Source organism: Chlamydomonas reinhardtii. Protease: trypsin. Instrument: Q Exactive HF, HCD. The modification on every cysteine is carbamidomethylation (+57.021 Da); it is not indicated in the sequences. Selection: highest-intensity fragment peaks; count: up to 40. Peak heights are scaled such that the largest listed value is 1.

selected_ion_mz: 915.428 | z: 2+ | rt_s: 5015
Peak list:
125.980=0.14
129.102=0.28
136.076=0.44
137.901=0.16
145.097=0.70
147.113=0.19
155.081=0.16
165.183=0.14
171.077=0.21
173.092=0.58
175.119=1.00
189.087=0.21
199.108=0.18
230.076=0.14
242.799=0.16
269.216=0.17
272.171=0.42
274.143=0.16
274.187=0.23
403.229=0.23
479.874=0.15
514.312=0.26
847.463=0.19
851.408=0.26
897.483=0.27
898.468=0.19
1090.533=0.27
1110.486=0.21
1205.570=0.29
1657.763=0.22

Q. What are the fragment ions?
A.
ion	m/z
y1	175.12
y2	272.17
y4	514.31
y6	847.46
y8	1090.53
y9	1205.57
y13	1657.76
b2	173.09
b3	274.14
b2-H2O	155.08
a2	145.10
internal TS-H2O	171.08
internal TS	189.09
internal DN	230.08
immonium Y	136.08

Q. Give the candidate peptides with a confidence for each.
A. TATSTYDNEFWNKPR
How sure: high
Next best: n/a

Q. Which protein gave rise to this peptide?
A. Uncharacterized protein (CHLRE_12g545850v5, A8IY81), residues 101 to 115.

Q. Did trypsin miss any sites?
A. No missed cleavages.

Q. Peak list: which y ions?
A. y1, y2, y4, y6, y8, y9 and y13.

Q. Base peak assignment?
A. The annotation at m/z 175.119 is y1, which stands for the last residue (R), charge 1+.